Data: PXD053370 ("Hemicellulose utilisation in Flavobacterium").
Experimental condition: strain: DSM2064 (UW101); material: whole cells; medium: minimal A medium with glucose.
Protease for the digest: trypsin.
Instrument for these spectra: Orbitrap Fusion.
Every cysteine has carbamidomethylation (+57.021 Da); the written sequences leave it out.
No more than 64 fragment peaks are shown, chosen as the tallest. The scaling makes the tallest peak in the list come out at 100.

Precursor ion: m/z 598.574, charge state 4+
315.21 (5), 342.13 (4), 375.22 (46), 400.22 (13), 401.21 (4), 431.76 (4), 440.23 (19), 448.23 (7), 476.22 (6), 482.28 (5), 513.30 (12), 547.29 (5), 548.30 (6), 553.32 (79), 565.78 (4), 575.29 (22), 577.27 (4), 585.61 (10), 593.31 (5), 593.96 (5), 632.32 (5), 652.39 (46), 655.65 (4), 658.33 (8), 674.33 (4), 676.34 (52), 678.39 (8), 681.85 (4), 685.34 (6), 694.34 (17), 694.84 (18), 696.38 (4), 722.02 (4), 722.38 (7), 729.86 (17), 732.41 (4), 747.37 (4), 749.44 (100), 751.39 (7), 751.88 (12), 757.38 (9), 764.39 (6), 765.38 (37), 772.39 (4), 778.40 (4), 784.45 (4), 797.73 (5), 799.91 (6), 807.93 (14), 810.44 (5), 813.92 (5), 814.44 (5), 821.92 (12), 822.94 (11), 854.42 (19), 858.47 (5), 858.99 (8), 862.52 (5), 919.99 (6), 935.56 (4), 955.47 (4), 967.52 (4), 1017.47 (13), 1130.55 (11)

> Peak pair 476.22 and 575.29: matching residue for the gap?
They sit 99.07 apart, and that matches valine (V) (residue mass 99.07).

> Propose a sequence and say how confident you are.
GRDFVTPEDIKEAAIPVLQHR (0.99)

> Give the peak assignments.
y6 749.44, y4 553.32, b6 676.34, y6^2+ 375.22, y5 652.39, b14^2+ 765.38, b5 575.29, y3 440.23, b12^2+ isotope 694.84, b13^2+ 729.86, b12^2+ 694.34, int(KEAA) 400.22, b9 1017.47, b15^2+ 821.92, b10 1130.55, b6-H2O 658.33, a4 448.23, b4 476.22, b12-H2O^2+ 685.34, b17^2+ 919.99, y15^2+ 858.47, y7 862.52, b10^2+ 565.78, b18-H2O^2+ 967.52, y6-NH3 732.41, int(PED) 342.13, y7^2+ 431.76

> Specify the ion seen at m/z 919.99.
It is b17^2+ at m/z 919.99: the first 17 residues (GRDFVTPEDIKEAAIPV), charge 2+.

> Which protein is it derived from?
MoxR-like ATPase (SAMN02927916_1682, A0ABY0LNV8, Flavobacterium anhuiense), residues 288 to 308 (shared; other genes: 2).

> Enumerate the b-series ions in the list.
b4, b5, b6, b9, b10, b12, b13, b14, b15 and b17.